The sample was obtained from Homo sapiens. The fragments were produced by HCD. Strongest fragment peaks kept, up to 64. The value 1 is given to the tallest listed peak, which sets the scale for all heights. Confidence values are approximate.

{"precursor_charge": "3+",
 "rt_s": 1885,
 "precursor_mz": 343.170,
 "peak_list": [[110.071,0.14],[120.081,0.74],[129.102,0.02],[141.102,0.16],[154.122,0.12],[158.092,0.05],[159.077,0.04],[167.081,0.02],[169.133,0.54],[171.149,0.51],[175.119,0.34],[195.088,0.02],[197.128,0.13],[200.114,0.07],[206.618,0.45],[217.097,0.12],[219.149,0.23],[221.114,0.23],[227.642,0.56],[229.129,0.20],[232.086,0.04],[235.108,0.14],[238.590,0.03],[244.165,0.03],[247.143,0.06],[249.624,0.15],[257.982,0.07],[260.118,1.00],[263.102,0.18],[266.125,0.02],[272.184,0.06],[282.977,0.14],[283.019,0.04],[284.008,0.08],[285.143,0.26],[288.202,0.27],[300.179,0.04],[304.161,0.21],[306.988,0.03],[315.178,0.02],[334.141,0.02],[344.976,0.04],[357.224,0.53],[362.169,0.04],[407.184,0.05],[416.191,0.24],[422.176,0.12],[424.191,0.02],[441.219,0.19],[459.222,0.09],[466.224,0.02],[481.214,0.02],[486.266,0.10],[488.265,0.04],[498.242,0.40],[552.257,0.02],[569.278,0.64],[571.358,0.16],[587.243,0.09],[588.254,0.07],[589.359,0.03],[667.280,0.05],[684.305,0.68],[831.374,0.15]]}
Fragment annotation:
  175.12 y1
  304.16 y2
  441.22 y3
  221.11 y3^2+
  498.24 y4
  249.62 y4^2+
  569.28 y5
  285.14 y5^2+
  684.31 y6
  831.37 y7
  416.19 y7^2+
  197.13 b2
  459.22 b4
  158.09 y1-17
  424.19 y3-17
  481.21 y4-17
  552.26 y5-17
  667.28 y6-17
  334.14 y6-17^2+
  407.18 y7-18^2+
  169.13 a2
  195.09 int(GH)
  219.15 int(VF-28)
  235.11 int(FD-28)
  247.14 int(VF)
  263.10 int(FD)
  266.13 int(AGH)
  362.17 int(VFD)
  110.07 imm. H
  120.08 imm. F
Best hit: PVFDAGHER (confidence 0.99)
PTMs: none
Chemical formula: C45H66N14O14
Matched intensity: 53%
Protein: DNA methyltransferase 1-associated protein 1 (DMAP1, Q9NPF5)
Precursor neutral mass: 1026.488 Da